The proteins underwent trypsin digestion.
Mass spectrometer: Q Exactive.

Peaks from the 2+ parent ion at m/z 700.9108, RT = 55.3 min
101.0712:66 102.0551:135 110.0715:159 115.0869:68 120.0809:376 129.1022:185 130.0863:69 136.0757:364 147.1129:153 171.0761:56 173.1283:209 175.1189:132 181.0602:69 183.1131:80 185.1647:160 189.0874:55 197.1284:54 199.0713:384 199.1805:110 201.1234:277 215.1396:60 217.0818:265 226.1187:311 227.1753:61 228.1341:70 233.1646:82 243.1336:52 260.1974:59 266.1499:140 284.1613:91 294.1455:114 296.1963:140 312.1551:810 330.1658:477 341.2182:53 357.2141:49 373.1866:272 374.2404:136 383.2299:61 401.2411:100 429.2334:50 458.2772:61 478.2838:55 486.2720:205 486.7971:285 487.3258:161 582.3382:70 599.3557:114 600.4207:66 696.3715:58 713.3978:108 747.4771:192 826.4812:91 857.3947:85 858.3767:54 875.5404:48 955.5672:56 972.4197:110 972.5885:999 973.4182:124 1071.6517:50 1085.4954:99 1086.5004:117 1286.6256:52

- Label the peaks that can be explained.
  147.11 → y1
260.20 → y2
374.24 → y3
487.33 → y4
747.48 → y6
875.54 → y7
972.59 → y8
486.80 → y8^2
1071.65 → y9
217.08 → b2
330.17 → b3
429.23 → b4
129.10 → y1-H2O
130.09 → y1-NH3
357.21 → y3-NH3
955.57 → y8-NH3
478.28 → y8-NH3^2
199.07 → b2-H2O
312.16 → b3-H2O
102.06 → a1
189.09 → a2
401.24 → a4
173.13 → int(SL-CO)
183.11 → int(SL-H2O)
197.13 → int(VP)
199.18 → int(IL-CO)
201.12 → int(SL)
226.12 → int(PQ)
227.18 → int(IL)
228.13 → int(LN)
341.22 → int(ILN)
373.19 → int(PQF)
486.27 → int(PQFI)
599.36 → int(PQFIL)
713.40 → int(PQFILN)
101.07 → immonium Q
120.08 → immonium F

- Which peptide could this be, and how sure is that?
  ESLVPQFILNLK
Assignment confidence: firm, 99%